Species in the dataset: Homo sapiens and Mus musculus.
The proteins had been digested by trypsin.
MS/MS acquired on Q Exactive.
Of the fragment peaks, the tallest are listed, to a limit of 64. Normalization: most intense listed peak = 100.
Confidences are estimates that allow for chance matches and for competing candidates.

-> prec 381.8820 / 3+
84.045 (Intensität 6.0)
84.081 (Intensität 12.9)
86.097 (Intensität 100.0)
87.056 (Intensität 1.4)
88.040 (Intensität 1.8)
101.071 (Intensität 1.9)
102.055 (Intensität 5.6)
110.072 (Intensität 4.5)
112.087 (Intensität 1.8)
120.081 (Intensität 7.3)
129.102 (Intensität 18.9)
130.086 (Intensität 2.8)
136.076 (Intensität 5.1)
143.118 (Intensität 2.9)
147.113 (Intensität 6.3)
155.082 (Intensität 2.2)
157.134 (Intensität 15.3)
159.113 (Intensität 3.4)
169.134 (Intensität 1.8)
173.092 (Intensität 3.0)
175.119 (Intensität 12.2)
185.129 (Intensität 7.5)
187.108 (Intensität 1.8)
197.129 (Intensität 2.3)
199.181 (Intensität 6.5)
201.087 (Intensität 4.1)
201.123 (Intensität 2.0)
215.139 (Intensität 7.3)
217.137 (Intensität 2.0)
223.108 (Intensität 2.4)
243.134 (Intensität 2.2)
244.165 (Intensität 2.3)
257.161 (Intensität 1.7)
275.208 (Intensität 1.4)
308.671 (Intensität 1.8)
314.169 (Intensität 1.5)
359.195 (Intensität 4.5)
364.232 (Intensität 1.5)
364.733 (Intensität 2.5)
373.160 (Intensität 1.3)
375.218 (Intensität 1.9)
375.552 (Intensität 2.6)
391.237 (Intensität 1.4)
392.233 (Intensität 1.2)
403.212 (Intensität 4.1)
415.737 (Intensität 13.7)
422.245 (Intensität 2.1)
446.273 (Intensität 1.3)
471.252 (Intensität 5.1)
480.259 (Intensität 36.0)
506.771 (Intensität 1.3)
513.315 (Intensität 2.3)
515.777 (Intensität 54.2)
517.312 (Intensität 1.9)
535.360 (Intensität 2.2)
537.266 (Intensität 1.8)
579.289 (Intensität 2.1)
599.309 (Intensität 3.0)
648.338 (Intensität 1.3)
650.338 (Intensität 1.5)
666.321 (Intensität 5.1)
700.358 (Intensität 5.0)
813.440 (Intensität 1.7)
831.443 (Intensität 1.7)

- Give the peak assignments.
  y1 +R (175.119), y3 +PM (403.212), y5(2+) +GR (308.671), y6(2+) +T (359.195), y7(2+) +L (415.737), y8(2+) +E (480.259), y9(2+) +A (515.777), b2 +LA (185.129), b3 +E (314.169), y5-NH3 (599.309), y6-NH3 (700.358), y7-NH3 (813.440), y8-H2O(2+) (471.252), y9-H2O(2+) (506.771), a2 (157.134), int(AE-CO) (173.092), int(LT-H2O) (197.129), int(AE) (201.087), int(LT) (215.139), int(EL) (243.134), imm(E-H2O) (84.045), imm(L/I) (86.097), imm(E) (102.055), imm(R-NH3) (112.087)

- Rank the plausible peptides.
  LAELTGRPMR
Estimated confidence: very strong, 99%
Also possible: nothing close

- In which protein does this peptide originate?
  Lys-63-specific deubiquitinase BRCC36 (BRCC3, P46736, Homo sapiens), residues 107 to 116; it is shared, with other genes numbering 1.